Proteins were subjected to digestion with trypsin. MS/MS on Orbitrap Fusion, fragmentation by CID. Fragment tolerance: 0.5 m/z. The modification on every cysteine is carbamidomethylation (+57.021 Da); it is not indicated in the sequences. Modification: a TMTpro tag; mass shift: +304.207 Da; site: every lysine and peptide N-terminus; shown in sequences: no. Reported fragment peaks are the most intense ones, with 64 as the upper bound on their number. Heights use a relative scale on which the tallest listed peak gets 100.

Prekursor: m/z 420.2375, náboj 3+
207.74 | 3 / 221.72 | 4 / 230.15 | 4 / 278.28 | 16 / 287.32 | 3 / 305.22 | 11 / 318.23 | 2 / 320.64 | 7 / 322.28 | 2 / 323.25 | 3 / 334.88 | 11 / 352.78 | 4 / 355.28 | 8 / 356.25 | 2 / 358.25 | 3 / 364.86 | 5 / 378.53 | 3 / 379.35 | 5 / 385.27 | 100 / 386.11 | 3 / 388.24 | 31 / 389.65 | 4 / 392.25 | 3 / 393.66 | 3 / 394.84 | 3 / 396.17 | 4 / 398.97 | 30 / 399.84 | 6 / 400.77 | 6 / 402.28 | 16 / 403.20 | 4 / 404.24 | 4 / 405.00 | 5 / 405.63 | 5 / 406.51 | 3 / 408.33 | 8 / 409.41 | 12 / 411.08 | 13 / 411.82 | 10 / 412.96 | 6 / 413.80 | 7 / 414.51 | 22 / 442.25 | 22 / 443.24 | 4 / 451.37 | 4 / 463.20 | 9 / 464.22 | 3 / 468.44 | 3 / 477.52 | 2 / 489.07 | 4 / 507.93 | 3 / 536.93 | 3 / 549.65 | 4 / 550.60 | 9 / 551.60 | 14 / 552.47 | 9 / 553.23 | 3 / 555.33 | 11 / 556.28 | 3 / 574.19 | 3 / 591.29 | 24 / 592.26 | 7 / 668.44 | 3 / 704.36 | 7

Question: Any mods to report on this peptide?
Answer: No, none.

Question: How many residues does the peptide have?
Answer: Number of residues: 7.

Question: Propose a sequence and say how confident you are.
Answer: HLLQQCR [very strong, 98%]

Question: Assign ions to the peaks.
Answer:
  278.28 b2++
  334.88 b3++
  398.97 b4++
  409.41 y6++
  414.51 p-H2O+++
  442.25 b1
  443.24 b1 iso1
  463.20 y3
  464.22 y3 iso1
  555.33 b2
  556.28 b2 iso1
  591.29 y4
  592.26 y4 iso1
  668.44 b3
  704.36 y5

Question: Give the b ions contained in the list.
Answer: b1, b2, b3 and b4.